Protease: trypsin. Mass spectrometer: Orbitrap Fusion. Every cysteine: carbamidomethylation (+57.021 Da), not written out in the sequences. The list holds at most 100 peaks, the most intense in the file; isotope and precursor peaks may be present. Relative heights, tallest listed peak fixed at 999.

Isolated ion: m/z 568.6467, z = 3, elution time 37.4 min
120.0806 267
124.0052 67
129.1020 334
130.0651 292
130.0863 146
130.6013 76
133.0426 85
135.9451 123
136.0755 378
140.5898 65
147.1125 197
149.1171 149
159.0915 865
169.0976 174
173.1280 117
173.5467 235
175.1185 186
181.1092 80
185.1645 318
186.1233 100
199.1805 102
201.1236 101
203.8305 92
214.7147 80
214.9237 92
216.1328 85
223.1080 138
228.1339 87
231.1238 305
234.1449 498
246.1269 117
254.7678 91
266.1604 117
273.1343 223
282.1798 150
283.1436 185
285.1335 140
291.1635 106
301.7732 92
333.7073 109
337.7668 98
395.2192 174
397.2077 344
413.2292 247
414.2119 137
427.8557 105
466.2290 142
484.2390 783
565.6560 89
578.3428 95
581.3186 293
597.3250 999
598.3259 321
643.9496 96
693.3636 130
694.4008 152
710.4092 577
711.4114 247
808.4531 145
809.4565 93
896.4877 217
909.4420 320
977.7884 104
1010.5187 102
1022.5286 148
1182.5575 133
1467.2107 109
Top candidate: KHFPAINWLISYSK (firm)
Modified residues: none; Elemental formula: C83H122N20O19; Theoretical neutral mass: 1702.9195 Da; Precursor error: -0.7 ppm; Explained intensity: 64%; Bond coverage: 11 of 13; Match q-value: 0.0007; Measured neutral mass: 1702.918 Da; Order not fixed by the main ion series: K1-H2, P4-A5
Peak identities: 147.1125 y1+ | 234.1449 y2+ | 397.2077 y3+ | 484.2390 y4+ | 597.3250 y5+ | 710.4092 y6+ | 896.4877 y7+ | 266.1604 b2+ | 413.2292 b3+ | 581.3186 b5+ | 291.1635 b5++ | 694.4008 b6+ | 808.4531 b7+ | 129.1020 y1-H2O+ | 130.0863 y1-NH3+ | 216.1328 y2-H2O+ | 466.2290 y4-H2O+ | 395.2192 b3-H2O+ | 169.0976 internal PA | 173.1280 internal IS-CO | 201.1236 internal IS | 228.1339 internal IN | 282.1798 internal PAI | 285.1335 internal HF | 414.2119 internal INW | 120.0806 Imm-F | 136.0755 Imm-Y | 159.0915 Imm-W | 598.3259 y5+ iso1 | 711.4114 y6+ iso1 | 809.4565 b7+ iso1